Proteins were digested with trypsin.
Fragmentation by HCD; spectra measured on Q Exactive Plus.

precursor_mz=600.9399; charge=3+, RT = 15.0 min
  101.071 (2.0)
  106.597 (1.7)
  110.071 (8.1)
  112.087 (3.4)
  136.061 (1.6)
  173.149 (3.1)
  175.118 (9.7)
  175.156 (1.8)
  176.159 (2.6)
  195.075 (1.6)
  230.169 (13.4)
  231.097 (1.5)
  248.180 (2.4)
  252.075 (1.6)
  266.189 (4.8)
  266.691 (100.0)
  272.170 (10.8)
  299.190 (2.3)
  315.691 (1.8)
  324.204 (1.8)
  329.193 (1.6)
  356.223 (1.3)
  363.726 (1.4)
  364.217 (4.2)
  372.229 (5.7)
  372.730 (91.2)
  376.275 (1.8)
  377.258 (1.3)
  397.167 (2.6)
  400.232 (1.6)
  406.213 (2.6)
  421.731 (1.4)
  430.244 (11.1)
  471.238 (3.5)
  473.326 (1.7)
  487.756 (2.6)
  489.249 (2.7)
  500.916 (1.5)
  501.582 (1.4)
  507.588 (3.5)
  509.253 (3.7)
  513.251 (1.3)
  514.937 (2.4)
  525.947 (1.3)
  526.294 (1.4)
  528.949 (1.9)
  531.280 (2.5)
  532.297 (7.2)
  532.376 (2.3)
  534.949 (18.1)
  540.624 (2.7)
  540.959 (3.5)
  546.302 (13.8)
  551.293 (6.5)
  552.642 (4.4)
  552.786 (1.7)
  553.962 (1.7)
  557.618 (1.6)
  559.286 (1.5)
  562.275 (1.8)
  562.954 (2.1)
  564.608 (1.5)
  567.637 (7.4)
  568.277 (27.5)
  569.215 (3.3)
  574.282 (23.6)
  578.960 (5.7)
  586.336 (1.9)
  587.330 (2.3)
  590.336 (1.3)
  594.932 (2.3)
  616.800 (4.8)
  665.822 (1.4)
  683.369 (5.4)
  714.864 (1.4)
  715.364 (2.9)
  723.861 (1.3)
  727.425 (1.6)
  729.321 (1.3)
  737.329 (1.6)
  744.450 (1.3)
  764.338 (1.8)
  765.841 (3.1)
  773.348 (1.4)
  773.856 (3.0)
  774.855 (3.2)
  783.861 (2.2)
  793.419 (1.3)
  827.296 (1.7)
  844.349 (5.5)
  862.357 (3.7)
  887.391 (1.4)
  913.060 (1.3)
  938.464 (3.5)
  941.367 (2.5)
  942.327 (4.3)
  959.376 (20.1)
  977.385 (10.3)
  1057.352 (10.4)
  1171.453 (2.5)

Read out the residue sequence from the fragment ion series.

The precursor is at m/z 600.9399, its charge is 3+, and its neutral mass is 1799.798 Da.

From a start of water plus a proton (19.018), the y ions read from the C-terminal end:
y1 175.118: +156.100 = R
y2 532.376: +357.258 = K(+229.16)
y4 744.450: +212.074 = possibly D + P
Final y -> MH+: 1056.36 = a gap, left open

From the N-terminus, the b series, with one proton (1.007) as its origin:
b1 397.167: +396.160 = S(+79.97) with the terminal +229.16
b3 569.215: +172.048 = possibly D + G
b5 827.296: +258.081 = maybe E + E
b6 942.327: +115.031 = D
b7 1057.352: +115.025 = D

These steps get as far as [+229.1629]-S[+79.9663]<gap 172.048><gap 258.081>DD<gap 212.074>K[+229.1629]R, leaving the gaps open.

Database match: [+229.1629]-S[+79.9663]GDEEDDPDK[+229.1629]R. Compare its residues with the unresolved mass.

Gap 172.048 -> GD (172.048)
Gap 258.081 -> EE (258.085)
Gap 212.074 -> PD (212.080)
Calculated mass 1799.798 Da; observed 1799.798 Da.

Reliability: confident, 99%
Matched peaks: 266.691 [y2(2+)], 372.730 [y4(2+)], 568.277 [precursor-H3PO4(3+)], 959.376 [b7-H3PO4], 230.169 [whole tag], 430.244 [y5(2+)], 1057.352 [b7], 175.118 [y1], 844.349 [b6-H3PO4], 616.800 [y8(2+)], 942.327 [b6], 364.217 [y4-NH3(2+)], 471.238 [b3-H3PO4], 112.087 [R-NH3 immonium], 569.215 [b3], 397.167 [b1], 487.756 [y6(2+)], 1171.453 [b9-H3PO4], 594.932 [precursor-H2O(3+)], 532.376 [y2], 324.204 [y3(2+)], 315.691 [y3-NH3(2+)], 827.296 [b5], 727.425 [y4-NH3], 421.731 [y5-NH3(2+)], 363.726 [y4-H2O(2+)], 729.321 [b5-H3PO4], 744.450 [y4]